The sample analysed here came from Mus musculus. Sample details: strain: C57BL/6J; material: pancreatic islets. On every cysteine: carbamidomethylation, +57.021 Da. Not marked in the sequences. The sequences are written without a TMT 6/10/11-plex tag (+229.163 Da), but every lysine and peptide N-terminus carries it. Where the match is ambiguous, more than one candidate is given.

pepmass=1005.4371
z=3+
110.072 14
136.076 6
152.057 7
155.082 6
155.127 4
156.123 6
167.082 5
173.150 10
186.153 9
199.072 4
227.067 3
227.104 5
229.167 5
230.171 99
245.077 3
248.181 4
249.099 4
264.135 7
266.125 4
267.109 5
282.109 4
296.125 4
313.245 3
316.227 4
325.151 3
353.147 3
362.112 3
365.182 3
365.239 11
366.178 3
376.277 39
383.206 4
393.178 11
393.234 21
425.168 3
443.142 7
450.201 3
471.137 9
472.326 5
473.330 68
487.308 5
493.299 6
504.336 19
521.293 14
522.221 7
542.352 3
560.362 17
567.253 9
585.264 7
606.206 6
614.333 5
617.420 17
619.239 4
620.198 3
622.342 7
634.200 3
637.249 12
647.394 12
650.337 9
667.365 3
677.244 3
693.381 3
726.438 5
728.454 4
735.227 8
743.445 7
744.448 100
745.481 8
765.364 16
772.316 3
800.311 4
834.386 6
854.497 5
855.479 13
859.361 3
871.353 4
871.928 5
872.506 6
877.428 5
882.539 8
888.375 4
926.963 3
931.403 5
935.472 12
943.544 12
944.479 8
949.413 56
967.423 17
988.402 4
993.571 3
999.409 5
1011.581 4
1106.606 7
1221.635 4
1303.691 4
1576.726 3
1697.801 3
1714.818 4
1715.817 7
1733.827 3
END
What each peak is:
110.072,H immonium
136.076,Y immonium
230.171,cleaved tag
365.239,a1
376.277,y1
383.206,PER internal
393.234,b1
487.308,y2-NH3
493.299,a2
504.336,y2
521.293,b2
617.420,y3
622.342,a3
650.337,b3
728.454,y4-NH3
745.481,y4
765.364,b4
834.386,b5-H3PO4
882.539,y5
935.472,y13-H3PO4++
949.413,b6-H3PO4
993.571,y6-H2O
1011.581,y6
1303.691,y8
Peptide: YQEDS[+79.9663]DPERS[+79.9663]DYEEHQLQK
Match confidence: 95%
Also possible: none
Precursor error: +3.6 ppm
Explained intensity: 40%
Cleavages seen: 11 of 18
Protein match: RNA demethylase ALKBH5 (Alkbh5, Q3TSG4)
Residues: 61-79
Order not fixed by the main ion series: S5-D11, Y12-E13